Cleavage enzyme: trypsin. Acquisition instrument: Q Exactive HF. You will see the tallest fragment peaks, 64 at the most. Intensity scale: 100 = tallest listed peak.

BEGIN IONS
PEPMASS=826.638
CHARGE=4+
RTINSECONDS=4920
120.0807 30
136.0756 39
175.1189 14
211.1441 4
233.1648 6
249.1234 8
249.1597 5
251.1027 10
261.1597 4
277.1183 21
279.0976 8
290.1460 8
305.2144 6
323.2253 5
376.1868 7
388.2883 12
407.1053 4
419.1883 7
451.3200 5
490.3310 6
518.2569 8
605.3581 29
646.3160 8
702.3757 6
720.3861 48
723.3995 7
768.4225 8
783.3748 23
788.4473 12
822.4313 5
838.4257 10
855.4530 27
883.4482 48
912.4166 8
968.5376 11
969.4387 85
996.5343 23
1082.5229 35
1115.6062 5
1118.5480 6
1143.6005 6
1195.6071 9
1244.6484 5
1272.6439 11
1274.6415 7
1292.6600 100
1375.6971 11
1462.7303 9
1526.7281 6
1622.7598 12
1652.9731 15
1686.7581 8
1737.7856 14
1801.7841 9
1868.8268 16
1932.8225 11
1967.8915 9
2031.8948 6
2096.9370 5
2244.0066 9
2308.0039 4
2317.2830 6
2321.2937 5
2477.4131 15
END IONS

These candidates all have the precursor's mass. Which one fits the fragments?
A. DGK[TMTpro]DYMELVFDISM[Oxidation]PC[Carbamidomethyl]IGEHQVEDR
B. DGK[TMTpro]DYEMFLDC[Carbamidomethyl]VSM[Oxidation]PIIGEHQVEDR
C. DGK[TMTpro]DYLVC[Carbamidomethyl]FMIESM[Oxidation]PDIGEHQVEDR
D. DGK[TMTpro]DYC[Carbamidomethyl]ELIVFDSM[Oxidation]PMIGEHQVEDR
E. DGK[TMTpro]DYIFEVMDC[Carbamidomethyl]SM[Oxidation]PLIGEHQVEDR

Choice E, DGK[TMTpro]DYIFEVMDC[Carbamidomethyl]SM[Oxidation]PLIGEHQVEDR. Series b and y, matched ions: 14 for A, 15 for B, 14 for C, 12 for D and 23 for E.

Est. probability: 95%
Interpreted peaks:
175.1189: y_1
290.1460: y_2
419.1883: y_3
518.2569: y_4
646.3160: y_5
783.3748: y_6
912.4166: y_7
969.4387: y_8
1082.5229: y_9
1195.6071: y_10
1292.6600: y_11
1526.7281: y_13
1686.7581: y_14
1801.7841: y_15
1932.8225: y_16
2031.8948: y_17
2308.0039: y_19
605.3581: b_3
720.3861: b_4
883.4482: b_5
996.5343: b_6
1143.6005: b_7
1272.6439: b_8
1274.6415: y_11-H2O
1375.6971: y_12-CH4SO
1462.7303: y_13-CH4SO
1622.7598: y_14-CH4SO
1737.7856: y_15-CH4SO
1868.8268: y_16-CH4SO
1967.8915: y_17-CH4SO
2096.9370: y_18-CH4SO
2244.0066: y_19-CH4SO
702.3757: b_4-H2O
855.4530: a_5
968.5376: a_6
1115.6062: a_7
1244.6484: a_8
211.1441: internal-PL
233.1648: internal-IF-CO
249.1234: internal-FE-CO
251.1027: internal-DY-CO
261.1597: internal-IF
277.1183: internal-FE
279.0976: internal-DY
376.1868: internal-FEV
407.1053: internal-MDC[Carbamidomethyl]
490.3310: internal-GK[TMTpro]
768.4225: internal-GK[TMTpro]DY
120.0807: imm. F
136.0756: imm. Y
305.2144: intact tag